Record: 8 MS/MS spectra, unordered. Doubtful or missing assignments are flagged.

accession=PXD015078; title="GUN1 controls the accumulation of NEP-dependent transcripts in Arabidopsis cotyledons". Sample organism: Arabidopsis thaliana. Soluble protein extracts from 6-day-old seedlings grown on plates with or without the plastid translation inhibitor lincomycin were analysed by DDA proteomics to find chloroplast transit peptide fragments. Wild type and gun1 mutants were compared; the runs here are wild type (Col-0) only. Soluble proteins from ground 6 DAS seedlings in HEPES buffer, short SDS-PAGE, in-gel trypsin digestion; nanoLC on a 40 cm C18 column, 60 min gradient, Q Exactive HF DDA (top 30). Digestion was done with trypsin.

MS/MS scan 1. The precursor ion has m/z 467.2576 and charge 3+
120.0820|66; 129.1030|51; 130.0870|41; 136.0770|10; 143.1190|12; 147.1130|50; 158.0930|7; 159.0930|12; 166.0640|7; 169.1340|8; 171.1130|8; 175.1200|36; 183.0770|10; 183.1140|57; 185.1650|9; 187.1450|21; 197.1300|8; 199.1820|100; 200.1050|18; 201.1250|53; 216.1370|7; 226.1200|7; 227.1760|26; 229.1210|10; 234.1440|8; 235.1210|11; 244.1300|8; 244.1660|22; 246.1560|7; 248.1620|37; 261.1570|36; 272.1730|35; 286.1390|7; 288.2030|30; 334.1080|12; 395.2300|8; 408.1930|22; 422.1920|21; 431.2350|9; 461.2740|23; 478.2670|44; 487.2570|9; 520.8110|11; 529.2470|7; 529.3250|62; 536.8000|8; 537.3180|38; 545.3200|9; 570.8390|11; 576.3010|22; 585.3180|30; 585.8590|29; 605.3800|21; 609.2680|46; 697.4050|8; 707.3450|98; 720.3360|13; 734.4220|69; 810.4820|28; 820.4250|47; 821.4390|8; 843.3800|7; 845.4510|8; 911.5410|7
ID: unassigned
Observed mass: 1398.751 Da

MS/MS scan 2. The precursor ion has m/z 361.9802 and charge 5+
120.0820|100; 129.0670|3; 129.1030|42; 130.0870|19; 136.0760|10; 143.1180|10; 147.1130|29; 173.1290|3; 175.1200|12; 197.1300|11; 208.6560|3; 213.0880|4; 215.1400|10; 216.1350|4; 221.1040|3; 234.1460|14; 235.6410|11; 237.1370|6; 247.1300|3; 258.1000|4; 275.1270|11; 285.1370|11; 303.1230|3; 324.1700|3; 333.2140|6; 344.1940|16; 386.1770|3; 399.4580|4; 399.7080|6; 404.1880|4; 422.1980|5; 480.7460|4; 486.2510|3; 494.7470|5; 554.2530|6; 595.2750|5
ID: FHHM[Oxidation]FTERPHHVSK (confidence 85%)
Modifications: oxidation on M4; Theoretical neutral mass: 1804.8580 Da; Bond coverage: 6 of 13; Observed mass: 1804.865 Da
Peak assignments: immonium F 120.0820, y1-H2O 129.1030, y1-NH3 130.0870, y1 147.1130, y2-H2O 216.1350, y2 234.1460, y4^2 235.6410, internal-HV 237.1370, internal-HH-CO 247.1300, internal-HH 275.1270, b2 285.1370, internal-HVS 324.1700, y3 333.2140, b3-H2O 404.1880, b3 422.1980

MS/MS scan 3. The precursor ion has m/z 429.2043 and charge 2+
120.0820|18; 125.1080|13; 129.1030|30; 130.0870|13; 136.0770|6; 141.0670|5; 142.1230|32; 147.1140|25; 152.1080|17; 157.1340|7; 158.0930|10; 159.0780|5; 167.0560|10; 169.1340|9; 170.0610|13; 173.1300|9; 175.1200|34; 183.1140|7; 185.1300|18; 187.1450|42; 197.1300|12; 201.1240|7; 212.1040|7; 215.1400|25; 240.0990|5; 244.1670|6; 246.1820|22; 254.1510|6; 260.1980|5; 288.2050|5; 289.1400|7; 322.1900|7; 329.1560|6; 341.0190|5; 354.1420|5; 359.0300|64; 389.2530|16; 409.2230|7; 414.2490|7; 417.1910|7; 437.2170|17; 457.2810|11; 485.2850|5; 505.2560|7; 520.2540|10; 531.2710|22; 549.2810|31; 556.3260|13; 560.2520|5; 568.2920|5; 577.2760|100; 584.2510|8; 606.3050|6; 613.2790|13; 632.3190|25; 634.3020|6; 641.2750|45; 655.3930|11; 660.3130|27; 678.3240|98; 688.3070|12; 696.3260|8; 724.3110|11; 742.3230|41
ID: no confident match
Observed mass: 856.394 Da

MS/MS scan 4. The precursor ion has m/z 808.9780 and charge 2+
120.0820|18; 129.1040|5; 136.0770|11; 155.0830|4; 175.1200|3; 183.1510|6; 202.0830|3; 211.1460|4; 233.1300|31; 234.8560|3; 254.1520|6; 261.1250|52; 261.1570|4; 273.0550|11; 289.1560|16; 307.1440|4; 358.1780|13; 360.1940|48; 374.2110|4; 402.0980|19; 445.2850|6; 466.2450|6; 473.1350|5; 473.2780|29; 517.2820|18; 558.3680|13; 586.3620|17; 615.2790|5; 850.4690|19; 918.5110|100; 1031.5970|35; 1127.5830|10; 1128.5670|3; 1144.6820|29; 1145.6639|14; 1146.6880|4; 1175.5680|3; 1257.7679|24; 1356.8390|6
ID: unknown
Observed mass: 1615.941 Da

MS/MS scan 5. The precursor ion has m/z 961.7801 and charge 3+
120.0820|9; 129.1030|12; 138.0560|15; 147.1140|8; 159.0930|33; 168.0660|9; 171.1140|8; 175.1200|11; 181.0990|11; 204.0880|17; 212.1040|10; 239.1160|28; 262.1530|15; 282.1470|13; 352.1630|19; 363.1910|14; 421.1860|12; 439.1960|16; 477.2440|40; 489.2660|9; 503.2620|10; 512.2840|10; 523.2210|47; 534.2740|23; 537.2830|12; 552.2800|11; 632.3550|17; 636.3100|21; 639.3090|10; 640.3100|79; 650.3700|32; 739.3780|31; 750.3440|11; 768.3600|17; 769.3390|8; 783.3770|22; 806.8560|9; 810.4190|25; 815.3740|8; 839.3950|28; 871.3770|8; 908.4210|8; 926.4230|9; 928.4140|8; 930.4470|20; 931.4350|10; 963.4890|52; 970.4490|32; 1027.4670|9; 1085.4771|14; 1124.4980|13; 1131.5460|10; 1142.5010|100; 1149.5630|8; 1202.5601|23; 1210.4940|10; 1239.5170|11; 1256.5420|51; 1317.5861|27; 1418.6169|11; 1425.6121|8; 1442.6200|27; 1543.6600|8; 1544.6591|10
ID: not identified
Observed mass: 2882.318 Da

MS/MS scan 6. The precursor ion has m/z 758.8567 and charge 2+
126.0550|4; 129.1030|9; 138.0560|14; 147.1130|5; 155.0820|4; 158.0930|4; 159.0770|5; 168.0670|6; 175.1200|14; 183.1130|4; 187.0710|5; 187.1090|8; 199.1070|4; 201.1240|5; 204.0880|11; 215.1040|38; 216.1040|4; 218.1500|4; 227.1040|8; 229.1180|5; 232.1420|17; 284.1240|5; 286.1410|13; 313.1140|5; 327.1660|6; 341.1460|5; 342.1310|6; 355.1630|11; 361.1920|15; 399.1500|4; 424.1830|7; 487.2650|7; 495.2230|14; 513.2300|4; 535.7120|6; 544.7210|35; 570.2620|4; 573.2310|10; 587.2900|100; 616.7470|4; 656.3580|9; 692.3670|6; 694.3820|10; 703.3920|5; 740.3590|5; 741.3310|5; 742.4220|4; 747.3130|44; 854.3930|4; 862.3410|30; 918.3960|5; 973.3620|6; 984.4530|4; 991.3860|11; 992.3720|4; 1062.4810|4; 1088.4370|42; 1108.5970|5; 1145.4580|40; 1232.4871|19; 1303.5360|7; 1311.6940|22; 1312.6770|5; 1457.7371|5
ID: no confident match
Observed mass: 1515.699 Da

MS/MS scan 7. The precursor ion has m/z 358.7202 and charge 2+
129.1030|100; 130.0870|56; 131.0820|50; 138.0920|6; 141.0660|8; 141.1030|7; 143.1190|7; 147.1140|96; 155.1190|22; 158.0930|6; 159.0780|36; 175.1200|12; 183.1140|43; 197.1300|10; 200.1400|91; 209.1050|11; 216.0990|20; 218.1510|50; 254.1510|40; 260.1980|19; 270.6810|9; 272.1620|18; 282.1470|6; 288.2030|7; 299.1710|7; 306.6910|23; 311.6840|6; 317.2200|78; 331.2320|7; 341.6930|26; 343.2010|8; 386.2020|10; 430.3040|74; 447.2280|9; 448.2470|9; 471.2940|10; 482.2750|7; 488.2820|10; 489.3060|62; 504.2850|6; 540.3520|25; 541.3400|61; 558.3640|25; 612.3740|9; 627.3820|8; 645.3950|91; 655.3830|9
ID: ASQLGLK (confidence 98%)
Modifications: none; Theoretical neutral mass: 715.4228 Da; Bond coverage: 6 of 6; Observed mass: 715.426 Da
Peak assignments: y1-H2O 129.1030, y1-NH3 130.0870, a2 131.0820, b2-H2O 141.0660, y1 147.1140, b2 159.0780, internal-SQ 216.0990, y2 260.1980, internal-QLG 299.1710, y3 317.2200, y4 430.3040, y5-NH3 541.3400, y5 558.3640, y6-H2O 627.3820, y6 645.3950

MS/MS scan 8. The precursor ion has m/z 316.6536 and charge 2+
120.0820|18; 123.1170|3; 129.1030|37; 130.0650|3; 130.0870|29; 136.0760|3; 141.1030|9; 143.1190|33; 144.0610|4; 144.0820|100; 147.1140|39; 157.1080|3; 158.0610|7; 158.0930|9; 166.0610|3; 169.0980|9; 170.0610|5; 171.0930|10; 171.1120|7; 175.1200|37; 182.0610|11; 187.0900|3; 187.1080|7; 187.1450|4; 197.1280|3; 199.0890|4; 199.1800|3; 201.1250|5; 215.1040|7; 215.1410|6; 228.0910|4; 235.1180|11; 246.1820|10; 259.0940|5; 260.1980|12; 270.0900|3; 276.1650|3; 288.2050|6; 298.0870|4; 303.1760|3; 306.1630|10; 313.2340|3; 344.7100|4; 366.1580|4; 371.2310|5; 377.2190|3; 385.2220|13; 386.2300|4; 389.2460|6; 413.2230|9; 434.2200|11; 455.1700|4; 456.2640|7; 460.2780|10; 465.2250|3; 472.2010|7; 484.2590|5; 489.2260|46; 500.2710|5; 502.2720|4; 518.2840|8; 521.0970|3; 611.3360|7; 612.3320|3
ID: no peptide assigned
Observed mass: 631.293 Da